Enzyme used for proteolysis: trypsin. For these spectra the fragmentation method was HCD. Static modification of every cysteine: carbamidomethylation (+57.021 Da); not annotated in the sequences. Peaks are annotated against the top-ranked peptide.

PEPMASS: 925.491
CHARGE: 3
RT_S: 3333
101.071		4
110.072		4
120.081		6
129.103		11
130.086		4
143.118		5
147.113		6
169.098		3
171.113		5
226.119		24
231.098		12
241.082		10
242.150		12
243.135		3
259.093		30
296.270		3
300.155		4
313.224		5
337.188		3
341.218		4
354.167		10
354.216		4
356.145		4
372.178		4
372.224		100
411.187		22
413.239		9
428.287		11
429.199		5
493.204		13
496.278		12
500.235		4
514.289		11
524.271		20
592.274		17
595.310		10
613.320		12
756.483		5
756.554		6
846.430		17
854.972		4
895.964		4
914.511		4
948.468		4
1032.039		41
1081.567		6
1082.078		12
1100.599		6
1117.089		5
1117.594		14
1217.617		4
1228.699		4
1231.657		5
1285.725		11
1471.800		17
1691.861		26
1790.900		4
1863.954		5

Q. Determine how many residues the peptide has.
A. 24 residues.

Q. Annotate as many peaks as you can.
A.
| m/z | ion |
|---|---|
| 101.071 | imm. Q |
| 110.072 | imm. H |
| 129.103 | y1-H2O |
| 130.086 | y1-NH3 |
| 143.118 | int. LG-CO |
| 147.113 | y1 |
| 171.113 | int. LG |
| 226.119 | int. PQ |
| 231.098 | a2 |
| 241.082 | b2-H2O |
| 242.150 | int. GLA |
| 243.135 | int. EL |
| 259.093 | b2 |
| 300.155 | int. ELG |
| 341.218 | int. GLAV |
| 354.167 | b3-H2O |
| 354.216 | y3-H2O |
| 356.145 | int. PEE |
| 372.178 | b3 |
| 372.224 | y3 |
| 411.187 | b4-H2O |
| 413.239 | int. ELGL |
| 429.199 | b4 |
| 493.204 | int. PEEH |
| 524.271 | b5-H2O |
| 592.274 | int. PEEHV |
| 595.310 | b6-H2O |
| 613.320 | b6 |
| 846.430 | y7 |
| 1032.039 | y17²⁺ |
| 1081.567 | y18²⁺ |
| 1082.078 | y18²⁺ 13C |
| 1117.089 | y19²⁺ |
| 1228.699 | y10 |
| 1285.725 | y11 |
| 1471.800 | y12 |

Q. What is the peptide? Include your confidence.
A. EELGLAVPEEHVWGLLRPVYDPQK (firm, 99%)

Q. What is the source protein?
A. Mitochondrial coenzyme A diphosphatase NUDT8 (NUDT8, Q8WV74, Homo sapiens), residues 88 to 111.